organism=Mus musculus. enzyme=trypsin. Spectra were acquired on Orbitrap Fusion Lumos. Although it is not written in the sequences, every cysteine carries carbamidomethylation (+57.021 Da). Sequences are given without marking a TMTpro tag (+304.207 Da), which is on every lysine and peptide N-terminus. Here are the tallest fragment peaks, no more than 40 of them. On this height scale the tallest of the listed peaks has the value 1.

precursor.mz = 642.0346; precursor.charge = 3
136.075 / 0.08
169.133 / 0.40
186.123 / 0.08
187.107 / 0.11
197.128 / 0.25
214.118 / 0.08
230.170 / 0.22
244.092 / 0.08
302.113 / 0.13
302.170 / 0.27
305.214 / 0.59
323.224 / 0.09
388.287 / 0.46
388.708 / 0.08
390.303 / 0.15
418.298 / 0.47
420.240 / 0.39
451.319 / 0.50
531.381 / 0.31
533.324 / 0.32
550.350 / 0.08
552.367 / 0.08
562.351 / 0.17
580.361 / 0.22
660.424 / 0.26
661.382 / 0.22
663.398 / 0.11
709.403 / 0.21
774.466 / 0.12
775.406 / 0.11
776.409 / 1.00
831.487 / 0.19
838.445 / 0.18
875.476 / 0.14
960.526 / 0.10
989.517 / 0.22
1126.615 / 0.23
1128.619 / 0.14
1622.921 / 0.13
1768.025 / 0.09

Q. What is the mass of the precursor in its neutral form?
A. 1923.082 Da [(m/z − 1.00728) × 3].

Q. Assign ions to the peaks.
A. 302.170 [y3] | 418.298 [b1] | 531.381 [b2] | 660.424 [b3] | 774.466 [b4] | 831.487 [b5] | 960.526 [b6] | 1622.921 [b9] | 187.107 [y2-H2O] | 390.303 [a1] | 663.398 [internal TEK] | 305.214 [tag ion]

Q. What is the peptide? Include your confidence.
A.
#1 IIENGETEKPVS (99%)
Further peaks fit a co-eluting peptide: DIQDVNVEEEK/3 at m/z 642.68, with 451.319 [y1] | 533.324 [b2] | 580.361 [y2] | 661.382 [b3] | 709.403 [y3] | 776.409 [b4] | 838.445 [y4] | 875.476 [b5] | 989.517 [b6]